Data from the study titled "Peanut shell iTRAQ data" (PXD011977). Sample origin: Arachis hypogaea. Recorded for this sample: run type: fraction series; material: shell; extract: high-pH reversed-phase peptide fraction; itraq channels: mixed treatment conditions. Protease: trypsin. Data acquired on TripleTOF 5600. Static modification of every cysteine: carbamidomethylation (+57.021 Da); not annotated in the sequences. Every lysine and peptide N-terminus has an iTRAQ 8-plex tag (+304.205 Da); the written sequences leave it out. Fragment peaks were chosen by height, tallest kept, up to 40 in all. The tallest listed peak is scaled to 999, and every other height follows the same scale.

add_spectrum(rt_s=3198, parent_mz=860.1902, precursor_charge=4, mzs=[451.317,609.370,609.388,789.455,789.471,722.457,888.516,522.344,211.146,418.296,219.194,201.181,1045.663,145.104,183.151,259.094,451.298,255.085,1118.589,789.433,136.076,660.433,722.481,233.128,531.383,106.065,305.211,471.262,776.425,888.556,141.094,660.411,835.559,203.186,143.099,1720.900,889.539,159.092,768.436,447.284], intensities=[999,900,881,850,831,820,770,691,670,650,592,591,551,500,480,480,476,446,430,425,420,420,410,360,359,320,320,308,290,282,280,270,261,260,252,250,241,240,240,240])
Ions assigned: {"451.317": "y1 +K", "609.388": "y3 +SA", "722.481": "y4 +I", "835.559": "y5 +I", "418.296": "b1 +L", "531.383": "b2 +L", "660.433": "b3 +E", "789.471": "b4 +E", "471.262": "internal PYPL", "136.076": "imm(Y)", "305.211": "cleaved tag"}
Possible identities:
#1 LLEEVSTNDSTEDYTMPYPLIISAK [fairly high]
Modified residues: only the fixed ones | Theoretical neutral mass: 3436.7785 Da | Matched intensity: 31% | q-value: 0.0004 | Source protein: Histone-lysine N-methyltransferase (Ahy_A10g047058, A0A445B1D4) | Position in protein: 552-576 | Protein's organism: Arachis hypogaea | Neutral mass: 3436.732 Da | Order not fixed by the main ion series: V5-L20, S23-A24